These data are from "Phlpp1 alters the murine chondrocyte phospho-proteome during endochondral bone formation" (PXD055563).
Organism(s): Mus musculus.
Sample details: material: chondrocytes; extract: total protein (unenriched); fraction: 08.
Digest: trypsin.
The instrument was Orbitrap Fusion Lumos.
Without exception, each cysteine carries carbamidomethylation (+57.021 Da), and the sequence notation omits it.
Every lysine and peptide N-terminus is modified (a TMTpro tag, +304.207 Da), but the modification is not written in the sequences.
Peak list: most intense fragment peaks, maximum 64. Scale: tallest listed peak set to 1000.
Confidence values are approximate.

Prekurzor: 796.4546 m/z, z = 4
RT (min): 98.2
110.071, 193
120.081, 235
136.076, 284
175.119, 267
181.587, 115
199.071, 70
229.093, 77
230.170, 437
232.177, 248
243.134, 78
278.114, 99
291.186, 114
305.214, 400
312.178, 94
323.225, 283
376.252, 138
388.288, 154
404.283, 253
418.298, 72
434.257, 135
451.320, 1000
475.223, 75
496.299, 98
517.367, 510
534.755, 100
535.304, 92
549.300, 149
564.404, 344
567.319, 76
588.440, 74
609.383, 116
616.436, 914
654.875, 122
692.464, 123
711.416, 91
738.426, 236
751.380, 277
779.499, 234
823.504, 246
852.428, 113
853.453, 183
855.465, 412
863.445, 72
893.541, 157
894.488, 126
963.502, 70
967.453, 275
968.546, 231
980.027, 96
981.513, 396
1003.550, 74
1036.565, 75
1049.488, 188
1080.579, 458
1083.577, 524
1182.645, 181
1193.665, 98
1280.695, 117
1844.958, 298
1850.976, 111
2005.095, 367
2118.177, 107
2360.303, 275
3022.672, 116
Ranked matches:
- AMKDEEKMEILEMQLK (90%)
Modifications: only the fixed ones; Monoisotopic mass: 3181.7907 Da; Bond coverage: 7 of 15; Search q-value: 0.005; Taxon: Mus musculus; Order not fixed by the main ion series: M2-E9, L11-E12
Matched peaks: y1 +K at 451.320, y2 +L at 564.404, y3 +Q at 692.464, y4 +M at 823.504, b1 +A at 376.252, b9 at 2005.095, b10 +I at 2118.177, b12 +LE at 2360.303, tag ion at 305.214
Another precursor seems to contribute: VLVYNNTSIVQDEILAHR (3+), giving y1 at 175.119, y2 at 312.178, y4 at 496.299, b2 at 517.367, y5 at 609.383, b3 at 616.436, y6 at 738.426, b4 at 779.499, y7 at 853.453, b5 at 893.541, y8 at 981.513, y9 at 1080.579, y10 at 1193.665, y11 at 1280.695